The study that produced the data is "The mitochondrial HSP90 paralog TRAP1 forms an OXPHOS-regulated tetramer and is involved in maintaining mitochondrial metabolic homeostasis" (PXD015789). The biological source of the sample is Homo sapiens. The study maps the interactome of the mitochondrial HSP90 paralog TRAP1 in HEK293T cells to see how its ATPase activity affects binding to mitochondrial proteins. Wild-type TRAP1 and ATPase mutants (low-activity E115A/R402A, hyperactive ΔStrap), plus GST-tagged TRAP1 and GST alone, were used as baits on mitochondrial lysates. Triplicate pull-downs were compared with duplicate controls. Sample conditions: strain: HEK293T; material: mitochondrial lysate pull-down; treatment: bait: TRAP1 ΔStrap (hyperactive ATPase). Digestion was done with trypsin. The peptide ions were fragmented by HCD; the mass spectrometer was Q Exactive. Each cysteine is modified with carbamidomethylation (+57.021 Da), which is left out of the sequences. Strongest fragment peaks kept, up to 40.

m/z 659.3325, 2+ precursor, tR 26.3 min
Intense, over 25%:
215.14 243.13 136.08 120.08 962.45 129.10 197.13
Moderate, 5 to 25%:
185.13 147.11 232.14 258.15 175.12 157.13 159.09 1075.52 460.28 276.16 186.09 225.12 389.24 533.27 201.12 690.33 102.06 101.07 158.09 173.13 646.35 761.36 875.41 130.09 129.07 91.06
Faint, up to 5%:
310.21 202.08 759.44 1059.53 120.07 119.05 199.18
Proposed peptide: ELISNAS[+27.9949]DALEK (very likely)
Mods: formylation on S7 | Formula: C55H92N14O23 | Calculated mass: 1316.6460 Da | Precursor error: +3.4 ppm | Matched intensity: 65% | Backbone bonds with an ion: 9 of 11 | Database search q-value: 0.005 | Protein match: Heat shock protein 75 kDa, mitochondrial (TRAP1, Q12931) | Position in protein: 115-126 | Organism: Homo sapiens | Neutral mass: 1316.650 Da | Stretches of unproven order: E1-L2, S7-D8
Assignments: 102.06: a1; 129.10: y1-H2O; 130.09: y1-NH3; 147.11: y1; 157.13: internal-AL-CO; 158.09: internal-NA-CO; 173.13: internal-IS-CO; 185.13: internal-AL; 186.09: internal-NA; 201.12: internal-IS; 202.08: internal-SN; 215.14: a2; 225.12: b2-H2O; 243.13: b2; 258.15: y2-H2O; 276.16: y2; 389.24: y3; 460.28: y4; 690.33: y6; 761.36: y7; 875.41: y8; 962.45: y9; 1075.52: y10